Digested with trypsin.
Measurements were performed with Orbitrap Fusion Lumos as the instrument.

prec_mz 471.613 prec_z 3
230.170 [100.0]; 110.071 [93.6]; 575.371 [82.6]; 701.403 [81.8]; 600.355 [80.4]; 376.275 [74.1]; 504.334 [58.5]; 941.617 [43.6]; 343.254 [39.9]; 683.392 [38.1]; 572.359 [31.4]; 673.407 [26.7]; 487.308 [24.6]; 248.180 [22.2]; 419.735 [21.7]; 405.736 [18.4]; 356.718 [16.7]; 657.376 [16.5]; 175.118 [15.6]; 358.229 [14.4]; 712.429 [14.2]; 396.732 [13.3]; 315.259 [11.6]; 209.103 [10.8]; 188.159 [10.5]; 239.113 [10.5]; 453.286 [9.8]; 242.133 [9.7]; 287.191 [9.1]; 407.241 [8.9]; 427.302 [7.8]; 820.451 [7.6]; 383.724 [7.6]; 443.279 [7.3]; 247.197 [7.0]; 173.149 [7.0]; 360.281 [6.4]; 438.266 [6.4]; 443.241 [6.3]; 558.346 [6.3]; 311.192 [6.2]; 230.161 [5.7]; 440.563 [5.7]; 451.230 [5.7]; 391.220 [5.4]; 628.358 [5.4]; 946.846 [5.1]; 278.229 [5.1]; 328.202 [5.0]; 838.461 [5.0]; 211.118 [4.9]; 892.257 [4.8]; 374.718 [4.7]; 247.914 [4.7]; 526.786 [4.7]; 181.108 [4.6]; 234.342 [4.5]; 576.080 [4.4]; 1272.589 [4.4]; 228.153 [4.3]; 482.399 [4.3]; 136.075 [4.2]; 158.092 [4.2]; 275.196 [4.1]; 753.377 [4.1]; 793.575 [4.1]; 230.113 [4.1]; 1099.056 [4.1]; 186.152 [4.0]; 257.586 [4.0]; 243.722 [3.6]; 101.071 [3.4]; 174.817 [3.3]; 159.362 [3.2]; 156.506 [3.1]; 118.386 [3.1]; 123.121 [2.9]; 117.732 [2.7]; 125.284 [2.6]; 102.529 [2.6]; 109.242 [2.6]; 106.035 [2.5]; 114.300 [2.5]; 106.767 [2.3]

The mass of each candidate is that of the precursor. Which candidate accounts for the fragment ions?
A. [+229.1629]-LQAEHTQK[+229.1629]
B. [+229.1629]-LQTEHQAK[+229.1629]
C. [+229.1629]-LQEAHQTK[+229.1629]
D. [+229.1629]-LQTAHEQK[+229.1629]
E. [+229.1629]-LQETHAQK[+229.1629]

[+229.1629]-LQETHAQK[+229.1629], labeled E. A count of matched b and y ions gives 3 for A, 9 for B, 4 for C, 4 for D and 11 for E.

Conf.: 99%
What each peak is: 376.275 y1 +K[+229.1629], 504.334 y2 +Q, 575.371 y3 +A, 712.429 y4 +H, 356.718 y4^2, 407.241 y5^2 +T, 343.254 b1 +[+229.1629]-L, 600.355 b3 +QE, 701.403 b4 +T, 838.461 b5 +H, 419.735 b5^2, 487.308 y2-17, 558.346 y3-17, 526.786 y7-18^2, 683.392 b4-18, 820.451 b5-18, 315.259 a1, 572.359 a3, 673.407 a4, 181.108 int. HA-28, 209.103 int. HA, 211.118 int. TH-28, 239.113 int. TH, 101.071 Q immonium, 110.071 H immonium, 230.170 tag ion